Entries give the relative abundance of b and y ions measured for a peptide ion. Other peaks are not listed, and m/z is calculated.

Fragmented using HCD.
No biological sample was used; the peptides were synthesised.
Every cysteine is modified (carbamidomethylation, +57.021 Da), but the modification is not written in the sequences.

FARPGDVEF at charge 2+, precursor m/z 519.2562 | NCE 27
mass: 166.086 | height: 0.74 | ann: y1
mass: 219.113 | height: 0.03 | ann: b2
mass: 295.129 | height: 0.06 | ann: y2
mass: 322.661 | height: 0.05 | ann: b6²⁺
mass: 372.195 | height: 0.10 | ann: b7²⁺
mass: 375.214 | height: 0.15 | ann: b3
mass: 436.717 | height: 0.24 | ann: b8²⁺
mass: 529.288 | height: 0.01 | ann: b5
mass: 644.315 | height: 0.54 | ann: b6
mass: 663.298 | height: 0.07 | ann: y6
mass: 743.383 | height: 0.69 | ann: b7
mass: 819.400 | height: 0.05 | ann: y7
mass: 872.426 | height: 1.00 | ann: b8
mass: 890.437 | height: 0.03 | ann: y8

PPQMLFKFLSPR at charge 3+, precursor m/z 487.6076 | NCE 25
mass: 175.119 | height: 0.03 | ann: y1
mass: 195.113 | height: 0.02 | ann: b2
mass: 272.172 | height: 0.06 | ann: y2
mass: 310.182 | height: 0.19 | ann: y5²⁺
mass: 323.171 | height: 0.04 | ann: b3
mass: 359.204 | height: 0.46 | ann: y3
mass: 374.229 | height: 0.13 | ann: y6²⁺
mass: 421.733 | height: 0.03 | ann: b7²⁺
mass: 447.763 | height: 0.04 | ann: y7²⁺
mass: 454.212 | height: 0.10 | ann: b4
mass: 472.288 | height: 0.68 | ann: y4
mass: 495.267 | height: 0.30 | ann: b8²⁺
mass: 504.305 | height: 0.02 | ann: y8²⁺
mass: 551.810 | height: 0.08 | ann: b9²⁺
mass: 567.296 | height: 0.25 | ann: b5
mass: 569.826 | height: 0.05 | ann: y9²⁺
mass: 619.356 | height: 0.84 | ann: y5
mass: 633.855 | height: 0.10 | ann: y10²⁺
mass: 682.381 | height: 1.00 | ann: y11²⁺
mass: 714.364 | height: 0.44 | ann: b6
mass: 747.451 | height: 0.09 | ann: y6
mass: 842.459 | height: 0.22 | ann: b7
mass: 894.520 | height: 0.04 | ann: y7
mass: 1007.604 | height: 0.02 | ann: y8
mass: 1138.644 | height: 0.02 | ann: y9

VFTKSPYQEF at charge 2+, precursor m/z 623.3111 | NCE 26
mass: 166.086 | height: 0.62 | ann: y1
mass: 247.144 | height: 1.00 | ann: b2
mass: 295.129 | height: 0.29 | ann: y2
mass: 348.192 | height: 0.16 | ann: b3
mass: 423.187 | height: 0.14 | ann: y3
mass: 476.250 | height: 0.18 | ann: b8²⁺
mass: 540.772 | height: 0.25 | ann: b9²⁺
mass: 563.319 | height: 0.18 | ann: b5
mass: 573.777 | height: 0.07 | ann: y9²⁺
mass: 586.251 | height: 0.05 | ann: y4
mass: 660.372 | height: 0.04 | ann: b6
mass: 683.304 | height: 0.21 | ann: y5
mass: 770.336 | height: 0.20 | ann: y6
mass: 823.435 | height: 0.21 | ann: b7
mass: 898.430 | height: 0.14 | ann: y7
mass: 951.493 | height: 0.34 | ann: b8
mass: 999.478 | height: 1.00 | ann: y8
mass: 1080.536 | height: 0.18 | ann: b9
mass: 1146.547 | height: 0.18 | ann: y9

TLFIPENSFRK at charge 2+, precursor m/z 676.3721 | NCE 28
mass: 215.139 | height: 0.27 | ann: b2
mass: 362.207 | height: 0.44 | ann: b3
mass: 439.230 | height: 0.20 | ann: y7²⁺
mass: 475.292 | height: 0.04 | ann: b4
mass: 495.772 | height: 0.06 | ann: y8²⁺
mass: 569.306 | height: 0.05 | ann: y9²⁺
mass: 651.357 | height: 0.03 | ann: y5
mass: 780.400 | height: 0.02 | ann: y6
mass: 877.453 | height: 1.00 | ann: y7
mass: 990.537 | height: 0.11 | ann: y8
mass: 1137.605 | height: 0.16 | ann: y9

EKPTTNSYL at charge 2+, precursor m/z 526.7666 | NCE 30
mass: 132.102 | height: 1.00 | ann: y1
mass: 258.145 | height: 0.07 | ann: b2
mass: 295.165 | height: 0.48 | ann: y2
mass: 379.688 | height: 0.06 | ann: b7²⁺
mass: 456.245 | height: 0.05 | ann: b4
mass: 557.293 | height: 0.06 | ann: b5
mass: 597.288 | height: 0.04 | ann: y5
mass: 671.336 | height: 0.09 | ann: b6
mass: 758.368 | height: 0.62 | ann: b7
mass: 795.388 | height: 0.29 | ann: y7
mass: 921.431 | height: 0.27 | ann: b8

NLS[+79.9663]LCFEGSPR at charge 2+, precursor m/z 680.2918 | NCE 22
mass: 175.119 | height: 0.09 | ann: y1
mass: 228.134 | height: 0.56 | ann: b2
mass: 272.172 | height: 0.35 | ann: y2
mass: 359.204 | height: 0.15 | ann: y3
mass: 395.133 | height: 0.15 | ann: b3
mass: 416.225 | height: 0.43 | ann: y4
mass: 545.268 | height: 0.27 | ann: y5
mass: 623.270 | height: 0.23 | ann: y10²⁺
mass: 668.247 | height: 0.11 | ann: b5
mass: 692.336 | height: 0.58 | ann: y6
mass: 852.367 | height: 1.00 | ann: y7
mass: 944.358 | height: 0.07 | ann: b7
mass: 965.451 | height: 0.53 | ann: y8
mass: 1132.449 | height: 0.93 | ann: y9

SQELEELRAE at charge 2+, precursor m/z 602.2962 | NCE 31
mass: 148.060 | height: 0.04 | ann: y1
mass: 216.098 | height: 0.93 | ann: b2
mass: 219.098 | height: 0.04 | ann: y2
mass: 345.140 | height: 0.48 | ann: b3
mass: 375.199 | height: 0.17 | ann: y3
mass: 458.225 | height: 0.04 | ann: b4
mass: 488.283 | height: 0.29 | ann: y4
mass: 617.325 | height: 0.41 | ann: y5
mass: 746.368 | height: 0.73 | ann: y6
mass: 859.452 | height: 0.75 | ann: y7
mass: 988.495 | height: 1.00 | ann: y8

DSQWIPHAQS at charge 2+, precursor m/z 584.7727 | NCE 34
mass: 106.050 | height: 0.09 | ann: y1
mass: 203.066 | height: 0.13 | ann: b2
mass: 234.108 | height: 0.02 | ann: y2
mass: 305.146 | height: 0.03 | ann: y3
mass: 331.125 | height: 0.17 | ann: b3
mass: 442.204 | height: 0.24 | ann: y4
mass: 517.204 | height: 0.12 | ann: b4
mass: 539.257 | height: 1.00 | ann: y5
mass: 630.288 | height: 0.01 | ann: b5
mass: 652.341 | height: 0.19 | ann: y6
mass: 838.421 | height: 0.09 | ann: y7
mass: 966.479 | height: 0.01 | ann: y8

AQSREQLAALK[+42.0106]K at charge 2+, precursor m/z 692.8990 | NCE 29
mass: 147.113 | height: 0.47 | ann: y1
mass: 200.103 | height: 0.07 | ann: b2
mass: 317.218 | height: 1.00 | ann: y2
mass: 407.214 | height: 0.02 | ann: b7²⁺
mass: 430.302 | height: 0.25 | ann: y3
mass: 442.733 | height: 0.12 | ann: b8²⁺
mass: 443.236 | height: 0.07 | ann: b4
mass: 478.251 | height: 0.19 | ann: b9²⁺
mass: 501.340 | height: 0.18 | ann: y4
mass: 572.279 | height: 0.03 | ann: b5
mass: 572.377 | height: 0.10 | ann: y5
mass: 593.351 | height: 0.03 | ann: y10²⁺
mass: 619.846 | height: 0.10 | ann: b11²⁺
mass: 685.461 | height: 0.03 | ann: y6
mass: 700.337 | height: 0.07 | ann: b6
mass: 813.421 | height: 0.14 | ann: b7
mass: 884.458 | height: 0.33 | ann: b8
mass: 955.496 | height: 0.64 | ann: b9
mass: 1068.580 | height: 0.96 | ann: b10
mass: 1238.685 | height: 0.56 | ann: b11

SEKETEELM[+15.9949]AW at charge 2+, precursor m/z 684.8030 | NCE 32
mass: 205.097 | height: 1.00 | ann: y1
mass: 217.082 | height: 0.18 | ann: b2
mass: 276.134 | height: 0.67 | ann: y2
mass: 345.177 | height: 0.06 | ann: b3
mass: 417.180 | height: 0.11 | ann: b7²⁺
mass: 423.170 | height: 0.13 | ann: y3
mass: 473.722 | height: 0.08 | ann: b8²⁺
mass: 474.219 | height: 0.21 | ann: b4
mass: 536.254 | height: 0.05 | ann: y4
mass: 547.240 | height: 0.03 | ann: b9²⁺
mass: 575.267 | height: 0.12 | ann: b5
mass: 704.310 | height: 0.12 | ann: b6
mass: 833.352 | height: 0.49 | ann: b7
mass: 946.436 | height: 0.30 | ann: b8
mass: 1093.472 | height: 0.09 | ann: b9

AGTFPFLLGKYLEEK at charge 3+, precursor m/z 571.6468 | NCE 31
mass: 129.066 | height: 0.05 | ann: b2
mass: 147.113 | height: 0.05 | ann: y1
mass: 230.114 | height: 0.08 | ann: b3
mass: 276.155 | height: 0.08 | ann: y2
mass: 405.198 | height: 0.02 | ann: y3
mass: 433.735 | height: 0.02 | ann: y7²⁺
mass: 490.277 | height: 0.02 | ann: y8²⁺
mass: 518.282 | height: 0.03 | ann: y4
mass: 546.819 | height: 0.05 | ann: y9²⁺
mass: 620.353 | height: 0.09 | ann: y10²⁺
mass: 668.879 | height: 1.00 | ann: y11²⁺
mass: 681.345 | height: 0.06 | ann: y5
mass: 742.413 | height: 0.21 | ann: y12²⁺
mass: 792.937 | height: 0.04 | ann: y13²⁺
mass: 809.440 | height: 0.02 | ann: y6
mass: 821.448 | height: 0.09 | ann: y14²⁺
mass: 866.462 | height: 0.17 | ann: y7
mass: 979.546 | height: 0.11 | ann: y8
mass: 1092.630 | height: 0.08 | ann: y9
mass: 1239.698 | height: 0.03 | ann: y10
mass: 1336.751 | height: 0.04 | ann: y11

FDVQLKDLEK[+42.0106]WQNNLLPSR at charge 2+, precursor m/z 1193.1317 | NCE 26
mass: 175.119 | height: 0.03 | ann: y1
mass: 359.204 | height: 1.00 | ann: y3
mass: 362.171 | height: 0.04 | ann: b3
mass: 472.288 | height: 0.17 | ann: y4
mass: 490.230 | height: 0.18 | ann: b4
mass: 585.372 | height: 0.04 | ann: y5
mass: 603.314 | height: 0.19 | ann: b5
mass: 813.458 | height: 0.13 | ann: y7
mass: 846.436 | height: 0.14 | ann: b7
mass: 891.979 | height: 0.14 | ann: y14²⁺
mass: 941.516 | height: 0.20 | ann: y8
mass: 948.521 | height: 0.13 | ann: y15²⁺
mass: 959.520 | height: 0.11 | ann: b8
mass: 1012.550 | height: 0.11 | ann: y16²⁺
mass: 1062.084 | height: 0.63 | ann: y17²⁺
mass: 1088.562 | height: 0.12 | ann: b9
mass: 1127.596 | height: 0.28 | ann: y9
mass: 1258.668 | height: 0.14 | ann: b10
mass: 1297.701 | height: 0.29 | ann: y10
mass: 1426.744 | height: 0.22 | ann: y11
mass: 1444.747 | height: 0.03 | ann: b11
mass: 1539.828 | height: 0.15 | ann: y12
mass: 1654.855 | height: 0.32 | ann: y13
mass: 1782.950 | height: 0.11 | ann: y14
mass: 1896.034 | height: 0.04 | ann: y15

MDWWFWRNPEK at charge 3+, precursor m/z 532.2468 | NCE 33
mass: 147.113 | height: 0.33 | ann: y1
mass: 247.075 | height: 0.29 | ann: b2
mass: 373.208 | height: 0.15 | ann: y3
mass: 415.219 | height: 0.05 | ann: y6²⁺
mass: 433.154 | height: 0.05 | ann: b3
mass: 487.251 | height: 0.07 | ann: y4
mass: 488.754 | height: 0.25 | ann: y7²⁺
mass: 581.793 | height: 0.68 | ann: y8²⁺
mass: 643.352 | height: 0.17 | ann: y5
mass: 674.833 | height: 0.70 | ann: y9²⁺
mass: 732.346 | height: 1.00 | ann: y10²⁺
mass: 829.432 | height: 0.35 | ann: y6
mass: 976.500 | height: 0.60 | ann: y7
mass: 1162.579 | height: 0.19 | ann: y8